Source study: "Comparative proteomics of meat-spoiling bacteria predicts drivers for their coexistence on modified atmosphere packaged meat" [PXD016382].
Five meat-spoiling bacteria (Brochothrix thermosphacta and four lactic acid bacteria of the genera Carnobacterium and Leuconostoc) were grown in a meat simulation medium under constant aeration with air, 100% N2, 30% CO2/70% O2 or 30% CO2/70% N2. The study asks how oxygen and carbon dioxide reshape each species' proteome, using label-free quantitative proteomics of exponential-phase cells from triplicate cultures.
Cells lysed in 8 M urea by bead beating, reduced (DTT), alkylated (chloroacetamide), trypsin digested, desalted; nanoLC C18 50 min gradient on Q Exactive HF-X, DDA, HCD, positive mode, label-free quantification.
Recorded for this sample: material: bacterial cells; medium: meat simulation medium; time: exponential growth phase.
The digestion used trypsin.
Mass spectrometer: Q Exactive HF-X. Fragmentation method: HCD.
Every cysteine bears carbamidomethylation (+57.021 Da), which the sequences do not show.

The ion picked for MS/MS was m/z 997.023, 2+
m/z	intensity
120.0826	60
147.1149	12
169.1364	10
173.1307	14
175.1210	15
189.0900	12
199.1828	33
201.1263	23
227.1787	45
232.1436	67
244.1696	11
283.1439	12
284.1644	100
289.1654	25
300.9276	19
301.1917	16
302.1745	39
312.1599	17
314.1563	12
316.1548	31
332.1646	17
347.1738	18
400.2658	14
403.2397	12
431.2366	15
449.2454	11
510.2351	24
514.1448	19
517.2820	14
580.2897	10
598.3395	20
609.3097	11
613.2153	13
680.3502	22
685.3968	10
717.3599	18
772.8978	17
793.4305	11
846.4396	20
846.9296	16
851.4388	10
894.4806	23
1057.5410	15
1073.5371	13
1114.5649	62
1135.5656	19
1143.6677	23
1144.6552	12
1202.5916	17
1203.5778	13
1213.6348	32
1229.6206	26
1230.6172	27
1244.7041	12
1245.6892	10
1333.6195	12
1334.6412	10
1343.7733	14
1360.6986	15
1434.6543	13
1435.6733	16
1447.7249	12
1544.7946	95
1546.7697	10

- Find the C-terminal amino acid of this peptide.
  R, that is, arginine.

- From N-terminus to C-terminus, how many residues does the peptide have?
  18 amino acid residues.

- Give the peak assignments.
  y1 +R at 175.12, y2 +G at 232.14, y3 +D at 347.17, y4 +Y at 510.24, y5 +V at 609.31, y6 +A at 680.35, y7 +I at 793.43, y8 +T at 894.48, y9 +Y at 1057.54, y10 +G at 1114.56, y11 +V at 1213.63, y12 +F at 1360.70, y13 +S at 1447.72, y14 +P at 1544.79, y14^2 at 772.90, y15^2 +F at 846.44, b2 +ST at 189.09, b3 +I at 302.17, b4 +F at 449.25, b3-H2O at 284.16, b4-H2O at 431.24, int. FPS-H2O at 314.16, int. FPS at 332.16, F immonium at 120.08

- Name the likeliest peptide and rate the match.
  STIFPSFVGYTIAVYDGR
Confidence: 0.99
Probable second peptide in the scan: SLDLETMEQDIAELDNR, charge 2, m/z 996.48; its peaks: b2 at 201.13, y2 at 289.17, b3 at 316.15, y4 at 517.28, y6 at 717.36, y9 at 1073.54, y11 at 1333.62